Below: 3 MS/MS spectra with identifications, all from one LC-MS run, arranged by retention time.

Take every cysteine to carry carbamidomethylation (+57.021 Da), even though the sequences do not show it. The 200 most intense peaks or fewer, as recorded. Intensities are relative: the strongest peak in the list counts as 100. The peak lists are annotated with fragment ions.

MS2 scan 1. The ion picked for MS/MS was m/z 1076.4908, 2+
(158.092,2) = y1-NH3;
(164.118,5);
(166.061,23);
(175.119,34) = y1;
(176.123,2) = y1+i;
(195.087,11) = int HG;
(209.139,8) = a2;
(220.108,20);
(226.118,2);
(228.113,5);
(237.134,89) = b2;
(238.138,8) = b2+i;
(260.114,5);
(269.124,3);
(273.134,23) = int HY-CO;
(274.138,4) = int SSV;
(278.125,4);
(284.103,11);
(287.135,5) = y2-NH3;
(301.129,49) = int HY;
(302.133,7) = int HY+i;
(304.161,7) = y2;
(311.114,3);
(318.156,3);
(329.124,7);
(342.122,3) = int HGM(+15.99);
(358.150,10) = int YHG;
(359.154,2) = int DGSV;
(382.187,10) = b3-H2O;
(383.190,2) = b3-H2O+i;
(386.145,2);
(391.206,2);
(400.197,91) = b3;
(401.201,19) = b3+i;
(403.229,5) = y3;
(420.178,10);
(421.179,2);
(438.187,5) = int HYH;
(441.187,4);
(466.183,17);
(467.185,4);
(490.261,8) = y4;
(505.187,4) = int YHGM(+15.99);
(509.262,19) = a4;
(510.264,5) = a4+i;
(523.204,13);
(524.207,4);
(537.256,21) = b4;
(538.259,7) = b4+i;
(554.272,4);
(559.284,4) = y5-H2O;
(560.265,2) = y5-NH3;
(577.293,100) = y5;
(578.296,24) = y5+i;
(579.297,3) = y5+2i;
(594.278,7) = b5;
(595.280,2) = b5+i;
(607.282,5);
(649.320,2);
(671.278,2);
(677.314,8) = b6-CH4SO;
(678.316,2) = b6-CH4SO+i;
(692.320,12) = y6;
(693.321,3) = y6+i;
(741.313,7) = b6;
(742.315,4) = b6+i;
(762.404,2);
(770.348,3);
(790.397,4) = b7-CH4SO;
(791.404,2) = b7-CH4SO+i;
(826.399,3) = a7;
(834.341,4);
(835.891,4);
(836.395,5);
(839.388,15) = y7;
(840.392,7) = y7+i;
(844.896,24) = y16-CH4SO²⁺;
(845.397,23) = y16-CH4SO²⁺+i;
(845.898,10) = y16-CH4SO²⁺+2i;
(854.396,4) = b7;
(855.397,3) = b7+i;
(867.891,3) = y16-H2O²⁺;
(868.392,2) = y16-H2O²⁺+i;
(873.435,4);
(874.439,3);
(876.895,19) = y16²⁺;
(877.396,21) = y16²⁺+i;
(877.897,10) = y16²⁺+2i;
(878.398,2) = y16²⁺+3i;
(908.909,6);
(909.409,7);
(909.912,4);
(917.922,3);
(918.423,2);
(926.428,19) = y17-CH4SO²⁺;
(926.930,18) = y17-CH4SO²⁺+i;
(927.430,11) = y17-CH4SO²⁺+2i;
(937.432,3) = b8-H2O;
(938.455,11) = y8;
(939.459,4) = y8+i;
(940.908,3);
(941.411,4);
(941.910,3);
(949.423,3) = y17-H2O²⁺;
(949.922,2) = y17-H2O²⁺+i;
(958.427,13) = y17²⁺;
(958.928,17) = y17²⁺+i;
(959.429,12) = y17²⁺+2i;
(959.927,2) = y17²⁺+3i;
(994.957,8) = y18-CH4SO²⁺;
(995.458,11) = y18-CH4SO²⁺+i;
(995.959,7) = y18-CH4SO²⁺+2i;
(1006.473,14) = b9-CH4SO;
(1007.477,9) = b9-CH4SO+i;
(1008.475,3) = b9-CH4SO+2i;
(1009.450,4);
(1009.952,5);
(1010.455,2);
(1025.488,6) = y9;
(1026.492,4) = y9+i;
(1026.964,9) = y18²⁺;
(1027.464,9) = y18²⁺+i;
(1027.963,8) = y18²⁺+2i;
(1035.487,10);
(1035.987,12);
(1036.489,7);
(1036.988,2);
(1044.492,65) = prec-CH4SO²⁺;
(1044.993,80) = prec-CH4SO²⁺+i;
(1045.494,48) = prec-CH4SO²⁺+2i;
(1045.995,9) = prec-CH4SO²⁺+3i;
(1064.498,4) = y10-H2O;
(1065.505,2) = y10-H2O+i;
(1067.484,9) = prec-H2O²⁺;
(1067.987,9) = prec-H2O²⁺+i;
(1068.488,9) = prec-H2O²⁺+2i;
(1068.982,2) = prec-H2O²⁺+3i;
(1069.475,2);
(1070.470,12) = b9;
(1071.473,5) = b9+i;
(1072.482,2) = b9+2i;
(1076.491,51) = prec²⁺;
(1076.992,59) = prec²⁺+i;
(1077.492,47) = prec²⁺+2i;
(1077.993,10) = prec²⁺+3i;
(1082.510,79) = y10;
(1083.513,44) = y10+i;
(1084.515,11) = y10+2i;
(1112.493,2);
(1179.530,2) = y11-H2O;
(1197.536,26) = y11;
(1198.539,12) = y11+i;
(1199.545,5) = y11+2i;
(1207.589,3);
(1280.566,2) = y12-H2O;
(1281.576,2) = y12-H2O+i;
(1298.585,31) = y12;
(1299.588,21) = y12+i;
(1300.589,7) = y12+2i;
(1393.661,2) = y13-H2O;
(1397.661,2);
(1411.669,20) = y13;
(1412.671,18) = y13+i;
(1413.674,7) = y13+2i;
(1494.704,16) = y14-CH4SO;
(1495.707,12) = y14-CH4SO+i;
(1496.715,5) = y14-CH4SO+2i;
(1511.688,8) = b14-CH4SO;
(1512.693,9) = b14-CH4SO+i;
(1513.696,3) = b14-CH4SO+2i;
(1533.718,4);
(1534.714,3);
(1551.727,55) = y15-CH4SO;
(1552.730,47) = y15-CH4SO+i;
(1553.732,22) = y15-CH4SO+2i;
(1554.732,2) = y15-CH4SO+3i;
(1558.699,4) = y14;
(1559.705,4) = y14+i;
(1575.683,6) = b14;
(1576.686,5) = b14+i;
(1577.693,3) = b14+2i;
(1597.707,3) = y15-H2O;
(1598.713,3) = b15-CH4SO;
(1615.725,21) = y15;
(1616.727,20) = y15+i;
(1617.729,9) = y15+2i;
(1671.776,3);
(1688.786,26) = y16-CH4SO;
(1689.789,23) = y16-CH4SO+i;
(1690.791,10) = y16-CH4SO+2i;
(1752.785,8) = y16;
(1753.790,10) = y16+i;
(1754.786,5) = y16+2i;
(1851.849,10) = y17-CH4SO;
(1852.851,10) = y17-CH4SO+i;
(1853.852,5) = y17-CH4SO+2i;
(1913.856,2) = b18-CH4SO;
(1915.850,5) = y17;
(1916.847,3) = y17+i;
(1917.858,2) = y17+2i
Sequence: VHYHGM(+15.99)LTDGSVFDSSVER [99%]
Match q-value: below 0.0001
Precursor neutral mass: 2150.967 Da

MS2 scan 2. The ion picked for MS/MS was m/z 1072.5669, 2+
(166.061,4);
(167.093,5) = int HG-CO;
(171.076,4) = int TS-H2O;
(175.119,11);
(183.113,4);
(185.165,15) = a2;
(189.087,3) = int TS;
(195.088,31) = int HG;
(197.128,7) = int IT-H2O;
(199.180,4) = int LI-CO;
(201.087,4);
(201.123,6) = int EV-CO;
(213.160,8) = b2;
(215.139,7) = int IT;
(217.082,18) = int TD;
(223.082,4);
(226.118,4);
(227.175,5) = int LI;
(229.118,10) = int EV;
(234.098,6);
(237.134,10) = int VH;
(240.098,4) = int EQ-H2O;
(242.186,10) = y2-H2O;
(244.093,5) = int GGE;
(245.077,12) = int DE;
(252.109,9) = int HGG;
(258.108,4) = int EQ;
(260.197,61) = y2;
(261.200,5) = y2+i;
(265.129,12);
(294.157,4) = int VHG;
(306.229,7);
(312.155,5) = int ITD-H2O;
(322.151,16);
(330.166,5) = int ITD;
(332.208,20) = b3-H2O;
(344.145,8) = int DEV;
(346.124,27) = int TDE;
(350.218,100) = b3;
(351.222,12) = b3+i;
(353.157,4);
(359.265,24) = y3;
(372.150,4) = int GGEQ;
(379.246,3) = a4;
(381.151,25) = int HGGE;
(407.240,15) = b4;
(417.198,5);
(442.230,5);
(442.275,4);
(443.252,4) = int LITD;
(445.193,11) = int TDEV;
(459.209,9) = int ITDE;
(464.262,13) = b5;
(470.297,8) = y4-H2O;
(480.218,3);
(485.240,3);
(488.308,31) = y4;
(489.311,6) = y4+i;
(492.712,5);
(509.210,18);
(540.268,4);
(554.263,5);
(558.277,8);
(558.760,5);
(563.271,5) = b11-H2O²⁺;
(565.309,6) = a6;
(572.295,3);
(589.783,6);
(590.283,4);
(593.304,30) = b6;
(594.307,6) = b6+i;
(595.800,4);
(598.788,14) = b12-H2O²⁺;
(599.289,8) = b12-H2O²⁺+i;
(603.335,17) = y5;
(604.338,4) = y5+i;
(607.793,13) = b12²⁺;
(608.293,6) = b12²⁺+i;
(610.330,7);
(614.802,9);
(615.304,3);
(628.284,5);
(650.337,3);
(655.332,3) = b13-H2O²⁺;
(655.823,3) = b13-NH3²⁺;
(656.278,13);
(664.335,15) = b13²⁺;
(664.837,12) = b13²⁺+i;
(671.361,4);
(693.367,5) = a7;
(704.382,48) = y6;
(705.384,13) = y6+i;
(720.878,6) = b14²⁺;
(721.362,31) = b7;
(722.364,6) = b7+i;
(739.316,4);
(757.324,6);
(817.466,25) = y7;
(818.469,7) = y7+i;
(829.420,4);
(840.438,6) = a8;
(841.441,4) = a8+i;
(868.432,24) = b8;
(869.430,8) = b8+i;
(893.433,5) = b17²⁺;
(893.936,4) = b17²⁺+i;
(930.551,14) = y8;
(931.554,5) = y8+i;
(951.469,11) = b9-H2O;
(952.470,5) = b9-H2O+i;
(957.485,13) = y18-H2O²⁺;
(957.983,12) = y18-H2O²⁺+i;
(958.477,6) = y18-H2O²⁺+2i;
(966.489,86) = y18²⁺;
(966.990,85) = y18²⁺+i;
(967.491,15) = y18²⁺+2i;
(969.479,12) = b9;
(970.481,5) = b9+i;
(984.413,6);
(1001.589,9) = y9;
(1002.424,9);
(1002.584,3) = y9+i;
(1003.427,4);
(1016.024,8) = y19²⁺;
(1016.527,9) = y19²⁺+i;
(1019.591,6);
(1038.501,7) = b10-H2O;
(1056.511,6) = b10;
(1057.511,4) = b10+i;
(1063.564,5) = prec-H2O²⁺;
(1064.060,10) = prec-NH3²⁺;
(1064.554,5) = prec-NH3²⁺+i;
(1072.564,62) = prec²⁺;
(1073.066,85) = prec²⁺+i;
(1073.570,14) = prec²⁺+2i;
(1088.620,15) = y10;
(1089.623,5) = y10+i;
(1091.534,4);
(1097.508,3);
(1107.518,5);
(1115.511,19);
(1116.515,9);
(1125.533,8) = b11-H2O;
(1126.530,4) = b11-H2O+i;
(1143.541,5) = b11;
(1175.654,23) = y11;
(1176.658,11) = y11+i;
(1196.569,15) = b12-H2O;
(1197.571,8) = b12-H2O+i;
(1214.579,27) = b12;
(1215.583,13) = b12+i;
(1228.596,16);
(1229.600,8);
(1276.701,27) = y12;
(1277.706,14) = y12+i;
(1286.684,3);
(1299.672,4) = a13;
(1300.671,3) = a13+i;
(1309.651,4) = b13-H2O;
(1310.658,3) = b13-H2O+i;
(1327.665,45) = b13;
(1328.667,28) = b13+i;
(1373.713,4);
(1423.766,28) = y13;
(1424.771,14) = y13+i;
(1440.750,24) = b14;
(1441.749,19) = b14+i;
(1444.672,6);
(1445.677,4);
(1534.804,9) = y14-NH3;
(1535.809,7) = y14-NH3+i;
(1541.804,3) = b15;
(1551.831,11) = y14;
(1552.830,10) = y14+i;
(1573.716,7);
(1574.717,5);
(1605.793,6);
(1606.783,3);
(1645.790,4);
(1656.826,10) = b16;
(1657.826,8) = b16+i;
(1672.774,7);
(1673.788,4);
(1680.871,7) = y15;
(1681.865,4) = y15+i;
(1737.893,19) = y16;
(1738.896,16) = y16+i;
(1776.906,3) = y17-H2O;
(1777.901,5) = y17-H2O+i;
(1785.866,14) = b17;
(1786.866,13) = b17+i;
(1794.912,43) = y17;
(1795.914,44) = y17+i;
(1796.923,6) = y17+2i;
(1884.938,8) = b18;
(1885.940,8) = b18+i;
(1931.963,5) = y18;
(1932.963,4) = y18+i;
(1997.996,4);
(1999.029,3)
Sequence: IVHGGEQFTSSALITDEVLK [99%]
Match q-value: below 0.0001
Precursor neutral mass: 2143.119 Da

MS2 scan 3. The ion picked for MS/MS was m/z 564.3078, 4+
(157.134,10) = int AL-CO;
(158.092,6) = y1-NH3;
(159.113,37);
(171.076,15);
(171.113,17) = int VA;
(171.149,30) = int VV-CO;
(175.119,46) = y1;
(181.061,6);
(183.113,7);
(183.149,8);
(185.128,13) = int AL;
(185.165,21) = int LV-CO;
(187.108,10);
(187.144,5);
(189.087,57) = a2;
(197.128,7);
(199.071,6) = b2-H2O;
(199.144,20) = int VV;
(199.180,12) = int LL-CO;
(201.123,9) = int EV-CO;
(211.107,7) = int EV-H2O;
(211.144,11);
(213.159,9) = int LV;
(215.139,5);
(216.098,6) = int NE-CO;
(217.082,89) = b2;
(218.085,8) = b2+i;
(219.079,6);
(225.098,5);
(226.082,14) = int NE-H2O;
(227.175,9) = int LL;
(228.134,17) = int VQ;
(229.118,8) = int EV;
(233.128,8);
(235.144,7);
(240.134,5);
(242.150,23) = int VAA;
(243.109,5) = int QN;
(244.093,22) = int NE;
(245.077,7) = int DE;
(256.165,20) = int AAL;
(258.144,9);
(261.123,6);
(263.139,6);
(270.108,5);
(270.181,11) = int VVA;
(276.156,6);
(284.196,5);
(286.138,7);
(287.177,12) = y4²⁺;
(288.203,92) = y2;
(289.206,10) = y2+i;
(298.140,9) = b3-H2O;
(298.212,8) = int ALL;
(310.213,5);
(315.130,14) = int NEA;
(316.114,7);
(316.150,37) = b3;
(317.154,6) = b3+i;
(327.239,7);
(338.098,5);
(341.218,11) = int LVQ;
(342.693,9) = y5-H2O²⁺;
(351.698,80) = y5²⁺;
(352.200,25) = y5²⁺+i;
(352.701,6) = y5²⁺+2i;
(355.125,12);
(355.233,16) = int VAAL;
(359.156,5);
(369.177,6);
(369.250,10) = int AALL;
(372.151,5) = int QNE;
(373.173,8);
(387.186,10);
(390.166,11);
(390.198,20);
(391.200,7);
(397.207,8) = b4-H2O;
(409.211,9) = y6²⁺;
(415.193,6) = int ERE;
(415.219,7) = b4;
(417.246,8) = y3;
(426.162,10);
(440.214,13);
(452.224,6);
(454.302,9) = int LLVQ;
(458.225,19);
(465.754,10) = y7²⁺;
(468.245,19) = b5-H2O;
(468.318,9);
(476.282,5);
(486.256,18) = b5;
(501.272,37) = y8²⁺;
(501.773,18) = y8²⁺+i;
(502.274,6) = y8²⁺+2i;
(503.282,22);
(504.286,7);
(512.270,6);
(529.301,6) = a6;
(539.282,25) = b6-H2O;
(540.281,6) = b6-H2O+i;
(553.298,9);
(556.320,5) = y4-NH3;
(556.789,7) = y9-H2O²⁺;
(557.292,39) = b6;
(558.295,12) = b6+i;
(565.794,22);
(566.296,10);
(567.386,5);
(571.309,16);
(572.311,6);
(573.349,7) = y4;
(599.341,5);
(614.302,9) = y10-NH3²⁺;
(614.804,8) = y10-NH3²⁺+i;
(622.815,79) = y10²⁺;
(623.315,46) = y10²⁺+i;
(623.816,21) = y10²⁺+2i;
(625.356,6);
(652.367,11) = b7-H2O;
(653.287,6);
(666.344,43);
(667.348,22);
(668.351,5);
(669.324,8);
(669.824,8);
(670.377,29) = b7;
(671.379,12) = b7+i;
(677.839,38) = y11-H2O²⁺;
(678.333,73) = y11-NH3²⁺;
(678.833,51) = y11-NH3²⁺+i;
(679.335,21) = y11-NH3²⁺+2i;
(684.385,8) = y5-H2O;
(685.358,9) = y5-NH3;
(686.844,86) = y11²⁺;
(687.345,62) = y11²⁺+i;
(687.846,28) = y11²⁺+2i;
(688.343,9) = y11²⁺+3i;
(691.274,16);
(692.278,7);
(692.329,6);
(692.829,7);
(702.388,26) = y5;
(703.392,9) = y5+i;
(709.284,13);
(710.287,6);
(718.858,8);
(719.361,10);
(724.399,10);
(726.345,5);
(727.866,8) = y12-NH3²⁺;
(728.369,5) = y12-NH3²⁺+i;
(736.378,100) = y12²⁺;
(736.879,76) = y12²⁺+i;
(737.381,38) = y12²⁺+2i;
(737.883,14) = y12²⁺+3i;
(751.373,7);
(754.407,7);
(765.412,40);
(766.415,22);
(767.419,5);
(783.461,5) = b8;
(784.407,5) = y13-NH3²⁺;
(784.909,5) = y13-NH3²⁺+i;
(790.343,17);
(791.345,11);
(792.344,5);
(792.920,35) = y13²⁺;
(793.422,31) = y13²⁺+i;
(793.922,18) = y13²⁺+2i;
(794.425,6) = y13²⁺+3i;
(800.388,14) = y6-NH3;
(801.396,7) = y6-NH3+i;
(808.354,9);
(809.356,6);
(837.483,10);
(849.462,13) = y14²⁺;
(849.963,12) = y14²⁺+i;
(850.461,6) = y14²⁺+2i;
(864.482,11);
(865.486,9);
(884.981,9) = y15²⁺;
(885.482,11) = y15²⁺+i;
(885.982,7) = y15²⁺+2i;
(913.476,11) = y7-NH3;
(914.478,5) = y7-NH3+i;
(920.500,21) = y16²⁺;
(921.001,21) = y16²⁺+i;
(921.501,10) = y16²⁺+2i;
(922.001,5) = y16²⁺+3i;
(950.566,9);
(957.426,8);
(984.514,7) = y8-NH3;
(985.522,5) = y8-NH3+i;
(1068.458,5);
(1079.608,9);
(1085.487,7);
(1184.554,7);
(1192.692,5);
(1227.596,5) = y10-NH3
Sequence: SEVVAALLVQNEALDEREIR [99%]
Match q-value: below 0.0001
Precursor neutral mass: 2253.202 Da

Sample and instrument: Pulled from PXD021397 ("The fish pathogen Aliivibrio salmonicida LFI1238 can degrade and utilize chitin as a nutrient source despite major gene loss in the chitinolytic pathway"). The sample was sourced from Aliivibrio salmonicida LFI1238. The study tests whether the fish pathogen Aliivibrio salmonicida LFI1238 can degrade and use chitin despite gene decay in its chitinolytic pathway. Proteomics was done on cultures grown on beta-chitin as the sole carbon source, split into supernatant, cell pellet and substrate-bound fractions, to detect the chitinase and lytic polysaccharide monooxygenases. Sample details: strain: LFI1238; medium: minimal medium with 1% beta-chitin as sole carbon source; time: mid-exponential phase. enzyme=trypsin. The measurements used Q Exactive as the mass spectrometer and HCD for fragmentation.